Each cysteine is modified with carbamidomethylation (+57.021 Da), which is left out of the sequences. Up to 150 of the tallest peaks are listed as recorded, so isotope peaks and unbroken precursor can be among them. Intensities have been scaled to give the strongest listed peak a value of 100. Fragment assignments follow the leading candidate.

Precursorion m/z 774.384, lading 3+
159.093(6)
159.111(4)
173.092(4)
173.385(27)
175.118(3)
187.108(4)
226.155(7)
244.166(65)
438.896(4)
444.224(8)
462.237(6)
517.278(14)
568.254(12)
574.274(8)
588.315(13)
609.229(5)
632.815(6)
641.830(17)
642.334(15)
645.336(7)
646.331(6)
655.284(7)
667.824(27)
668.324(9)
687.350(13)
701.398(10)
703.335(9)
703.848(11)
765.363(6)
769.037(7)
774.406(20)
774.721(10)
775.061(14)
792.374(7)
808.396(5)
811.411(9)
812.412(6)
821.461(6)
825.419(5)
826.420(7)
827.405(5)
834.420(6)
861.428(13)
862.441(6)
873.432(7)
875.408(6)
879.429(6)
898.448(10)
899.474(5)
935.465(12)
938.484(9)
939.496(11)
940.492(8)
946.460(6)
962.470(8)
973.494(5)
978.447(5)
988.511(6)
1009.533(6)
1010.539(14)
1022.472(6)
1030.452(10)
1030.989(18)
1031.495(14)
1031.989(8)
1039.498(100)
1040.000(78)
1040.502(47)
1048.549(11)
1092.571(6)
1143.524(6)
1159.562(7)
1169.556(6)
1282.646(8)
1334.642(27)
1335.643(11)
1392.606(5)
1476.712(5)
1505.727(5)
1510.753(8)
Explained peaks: b18²⁺ 1039.498; b18²⁺ iso1 1040.000; y2 244.166; b18²⁺ iso2 1040.502; b18-NH3²⁺ 1030.989; b18-NH3²⁺ iso1 1031.495; b6 687.350; int PHFAD 568.254; b8 935.465; b12-NH3²⁺ 703.848; b9 1048.549; y8 898.448; y7 811.411; b13 1510.753; b18-NH3²⁺ iso2 1031.989; b5 574.274; y10 1159.562; y2-H2O 226.155; b7 834.420; y7 iso1 812.412; b16²⁺ 946.460
Best candidate: KGECVIFTLNNFSPHFADPK
Certainty: almost certain, 99%
Modified residues: only the fixed ones; Explained intensity: 47%; Backbone bonds with an ion: 10 of 19; Protein match: Uncharacterized protein (FEAC_27540, A0A0D8FRB9); Measured neutral mass: 2320.130 Da; Order taken from the database: K1-V5, N11-F12, P14-F16, A17-D18, P19-K20

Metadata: Sample origin: Ferrimicrobium acidiphilum DSM 19497. Recorded for this sample: strain: DSM 19497; material: cells. Cleavage enzyme: trypsin. Spectra were recorded on Orbitrap Fusion using HCD fragmentation.